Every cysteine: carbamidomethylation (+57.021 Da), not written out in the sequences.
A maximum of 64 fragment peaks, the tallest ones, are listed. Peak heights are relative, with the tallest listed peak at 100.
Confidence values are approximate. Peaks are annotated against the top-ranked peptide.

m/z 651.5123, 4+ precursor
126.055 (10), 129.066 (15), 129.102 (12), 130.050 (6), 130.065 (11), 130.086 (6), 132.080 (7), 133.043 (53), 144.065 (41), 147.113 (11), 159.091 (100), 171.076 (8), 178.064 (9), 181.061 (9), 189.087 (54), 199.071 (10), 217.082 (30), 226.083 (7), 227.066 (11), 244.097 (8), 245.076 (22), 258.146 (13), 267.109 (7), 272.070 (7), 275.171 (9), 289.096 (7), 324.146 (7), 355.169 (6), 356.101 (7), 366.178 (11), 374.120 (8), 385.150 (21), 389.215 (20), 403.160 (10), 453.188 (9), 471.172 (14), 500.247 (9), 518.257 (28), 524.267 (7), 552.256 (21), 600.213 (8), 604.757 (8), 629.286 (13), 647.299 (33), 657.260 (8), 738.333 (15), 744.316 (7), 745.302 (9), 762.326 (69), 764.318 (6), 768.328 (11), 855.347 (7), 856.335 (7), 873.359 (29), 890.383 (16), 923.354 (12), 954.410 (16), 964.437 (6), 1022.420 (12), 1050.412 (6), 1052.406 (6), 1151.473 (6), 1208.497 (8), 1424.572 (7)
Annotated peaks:
147.113  y1
275.171  y2
389.215  y3
518.257  y4
647.299  y5
762.326  y6
890.383  y7
1050.412  y8
217.082  b2
403.160  b3
768.328  b6
954.410  b7
1424.572  b11
129.102  y1-H2O
130.086  y1-NH3
258.146  y2-NH3
500.247  y4-H2O
629.286  y5-H2O
744.316  y6-H2O
745.302  y6-NH3
873.359  y7-NH3
199.071  b2-H2O
385.150  b3-H2O
189.087  a2
227.066  int. ED-H2O
245.076  int. ED
267.109  int. EH
289.096  int. CQ
324.146  int. HW
366.178  int. VEH
374.120  int. EED
453.188  int. EHW
471.172  int. PEED
552.256  int. WVEH
600.213  int. PEEDE
133.043  imm. C(cam)
159.091  imm. W
Peptide call: DTWVEHWPEEDECQDEENQK [firm]
Chemical formula: C109H151N29O44S
Error: +0.4 ppm
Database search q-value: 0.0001
Organism: Homo sapiens
Stretches of unproven order: D1-T2, V4-H6, P8-D11

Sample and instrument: The sample was sourced from Homo sapiens. Conditions of this sample: material: L-PRF conditioned medium; extract: conditioned medium, 3 kDa ultrafiltration. Enzymatic digestion was performed using trypsin. Instrument = LTQ Orbitrap Elite; fragmentation = HCD.